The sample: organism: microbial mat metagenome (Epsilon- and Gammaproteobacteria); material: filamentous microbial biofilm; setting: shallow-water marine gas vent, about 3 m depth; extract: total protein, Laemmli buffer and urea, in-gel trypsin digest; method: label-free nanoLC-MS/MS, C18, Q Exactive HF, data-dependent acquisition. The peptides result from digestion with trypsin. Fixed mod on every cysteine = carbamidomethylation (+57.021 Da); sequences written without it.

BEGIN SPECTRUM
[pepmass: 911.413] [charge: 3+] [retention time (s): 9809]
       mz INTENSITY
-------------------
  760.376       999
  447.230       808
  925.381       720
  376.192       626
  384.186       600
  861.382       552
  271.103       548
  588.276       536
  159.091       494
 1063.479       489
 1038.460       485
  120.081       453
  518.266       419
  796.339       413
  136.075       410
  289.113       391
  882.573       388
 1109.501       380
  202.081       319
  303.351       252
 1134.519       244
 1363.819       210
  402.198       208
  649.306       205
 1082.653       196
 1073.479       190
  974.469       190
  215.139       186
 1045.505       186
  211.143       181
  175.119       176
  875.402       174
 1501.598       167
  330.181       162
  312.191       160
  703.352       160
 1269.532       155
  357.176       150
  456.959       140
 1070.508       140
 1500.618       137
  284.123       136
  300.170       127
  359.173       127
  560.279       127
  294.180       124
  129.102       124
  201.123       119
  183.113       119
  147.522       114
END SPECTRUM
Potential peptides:
  SNSLWPLTYGLACCAIEM[Oxidation]MAAGGSR - 95%
Modified residues: oxidation on M18 | Chemical formula: C115H182N32O37S4 | Explained intensity: 66% | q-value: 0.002 | Order not fixed by the main ion series: S1-N2, P6-C13, G22-S24
Peak labels:
| m/z | ion |
|---|---|
| 136.08 | imm Y |
| 159.09 | imm W |
| 175.12 | y1 |
| 183.11 | SL-H2O internal |
| 201.12 | SL internal |
| 202.08 | b2 |
| 211.14 | PL internal |
| 215.14 | LT internal |
| 271.10 | b3-H2O |
| 289.11 | b3 |
| 294.18 | PLT-H2O internal |
| 300.17 | LW internal |
| 312.19 | PLT internal |
| 376.19 | y4 |
| 384.19 | b4-H2O |
| 402.20 | b4 |
| 447.23 | y5 |
| 518.27 | y6 |
| 560.28 | a5 |
| 588.28 | b5 |
| 649.31 | y7 |
| 796.34 | y8 |
| 861.38 | y9-CH4SO |
| 925.38 | y9 |
| 974.47 | y10-CH4SO |
| 1038.46 | y10 |
| 1045.51 | b9-NH3 |
| 1109.50 | y11 |
| 1269.53 | y12 |